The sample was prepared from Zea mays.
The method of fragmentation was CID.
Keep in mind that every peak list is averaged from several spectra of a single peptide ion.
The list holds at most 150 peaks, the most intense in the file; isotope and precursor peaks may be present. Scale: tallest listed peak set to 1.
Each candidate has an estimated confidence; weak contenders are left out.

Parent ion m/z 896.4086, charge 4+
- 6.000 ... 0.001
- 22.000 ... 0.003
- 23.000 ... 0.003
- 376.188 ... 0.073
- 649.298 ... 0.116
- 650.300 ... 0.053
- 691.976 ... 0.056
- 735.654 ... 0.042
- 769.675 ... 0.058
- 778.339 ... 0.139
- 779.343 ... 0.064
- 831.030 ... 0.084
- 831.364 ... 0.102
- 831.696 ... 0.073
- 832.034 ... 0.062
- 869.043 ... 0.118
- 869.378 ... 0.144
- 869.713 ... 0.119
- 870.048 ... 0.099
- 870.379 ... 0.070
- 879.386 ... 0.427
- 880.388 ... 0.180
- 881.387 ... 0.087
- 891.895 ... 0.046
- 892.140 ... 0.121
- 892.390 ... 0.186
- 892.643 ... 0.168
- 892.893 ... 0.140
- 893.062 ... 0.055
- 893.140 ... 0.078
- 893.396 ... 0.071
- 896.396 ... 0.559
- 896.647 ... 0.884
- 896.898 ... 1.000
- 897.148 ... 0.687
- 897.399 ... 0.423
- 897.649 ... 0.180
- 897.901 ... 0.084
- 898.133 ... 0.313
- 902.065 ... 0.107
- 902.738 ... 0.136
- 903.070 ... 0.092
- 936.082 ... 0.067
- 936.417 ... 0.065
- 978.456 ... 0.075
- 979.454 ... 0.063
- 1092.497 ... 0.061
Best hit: AFFDVHEQEGSHPGGVHLEMTGQNVTEC(cam)IGGSR
P(correct): 0.90
Calculated monoisotopic mass: 3581.6052 Da; Explained intensity: 78%; Bonds covered: 8 of 32
Peak annotations: 376.188 -> y4+; 649.298 -> y6+; 778.339 -> y7+; 879.386 -> y8+; 978.456 -> y9+; 1092.497 -> y10+; 691.976 -> b19+++; 735.654 -> b20+++; 831.030 -> b23+++; 869.043 -> b24+++; 902.065 -> b25+++; 891.895 -> p-H2O++++; 892.140 -> p-NH3++++; 896.396 -> p++++; 650.300 -> y6+ iso1; 779.343 -> y7+ iso1; 831.364 -> b23+++ iso1; 831.696 -> b23+++ iso2; 832.034 -> b23+++ iso3; 869.378 -> b24+++ iso1; 869.713 -> b24+++ iso2; 870.048 -> b24+++ iso3; 880.388 -> y8+ iso1; 881.387 -> y8+ iso2; 892.390 -> p-NH3++++ iso1; 892.643 -> p-NH3++++ iso2; 892.893 -> p-NH3++++ iso3; 896.647 -> p++++ iso1; 896.898 -> p++++ iso2; 897.148 -> p++++ iso3; 979.454 -> y9+ iso1